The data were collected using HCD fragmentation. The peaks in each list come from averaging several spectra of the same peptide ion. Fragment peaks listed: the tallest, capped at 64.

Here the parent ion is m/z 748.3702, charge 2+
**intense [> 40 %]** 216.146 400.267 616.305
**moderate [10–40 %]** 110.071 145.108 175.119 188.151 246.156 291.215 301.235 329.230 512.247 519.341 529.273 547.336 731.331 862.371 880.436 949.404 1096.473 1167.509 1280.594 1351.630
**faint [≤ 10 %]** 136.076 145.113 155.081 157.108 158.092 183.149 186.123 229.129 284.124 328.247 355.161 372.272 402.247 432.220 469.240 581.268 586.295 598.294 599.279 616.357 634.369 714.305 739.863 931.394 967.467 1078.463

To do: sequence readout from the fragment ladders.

The uncharged mass of the precursor at m/z 748.3702 (2+) is 1494.726 Da.

The y ladder begins at 19.018 (water plus a proton) and is read from the C-terminus:
y1 175.119: +156.101 = R
y2 246.156: +71.037 = A
y? 432.220: +186.064 = possibly W, or A + D, or E + G (order not shown)
y? 529.273: +97.053 = P
y? 616.305: +87.032 = S
y? 731.331: +115.026 = D
y? 862.371: +131.040 = M
y? 949.404: +87.033 = S
y? 1096.473: +147.069 = F
y? 1167.509: +71.036 = A
y? 1280.594: +113.085 = L/I
MH+ exceeds the last y ion by 215.14, corresponding to A with the terminal +144.10

In the b series, reading runs from the N-terminus and begins at a proton (1.007):
b1 216.146: +215.139 = A with the terminal +144.10
b2 329.230: +113.084 = L/I
b3 400.267: +71.037 = A
b4 547.336: +147.069 = F
b5 634.369: +87.033 = S
b7 880.436: +246.067 = possibly D + M (order not shown)
b8 967.467: +87.031 = S

Putting the steps together: (itraq4)-ALAFSMDSP<186.064>AR. This is not a full sequence. Any L could be I.

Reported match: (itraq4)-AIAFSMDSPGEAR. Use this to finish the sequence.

186.064 Da is GE, whose residues add up to 186.064.
Peptide mass: 1494.726 Da (calculated).

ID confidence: almost certain, 99%
Fragment assignments: 175.119 -> y1, 246.156 -> y2, 432.220 -> y4, 529.273 -> y5, 616.305 -> y6, 731.331 -> y7, 862.371 -> y8, 949.404 -> y9, 1096.473 -> y10, 1167.509 -> y11, 1280.594 -> y12, 216.146 -> b1, 329.230 -> b2, 400.267 -> b3, 547.336 -> b4, 634.369 -> b5, 880.436 -> b7, 967.467 -> b8, 157.108 -> y1-H2O, 158.092 -> y1-NH3, 229.129 -> y2-NH3, 512.247 -> y5-NH3, 598.294 -> y6-H2O, 599.279 -> y6-NH3, 714.305 -> y7-NH3, 931.394 -> y9-H2O, 1078.463 -> y10-H2O, 616.357 -> b5-H2O, 188.151 -> a1, 301.235 -> a2, 372.272 -> a3, 519.341 -> a4, 739.863 -> parent-NH3(2+), 155.081 -> internal PG, 284.124 -> internal PGE, 355.161 -> internal PGEA, 145.108 -> cleaved tag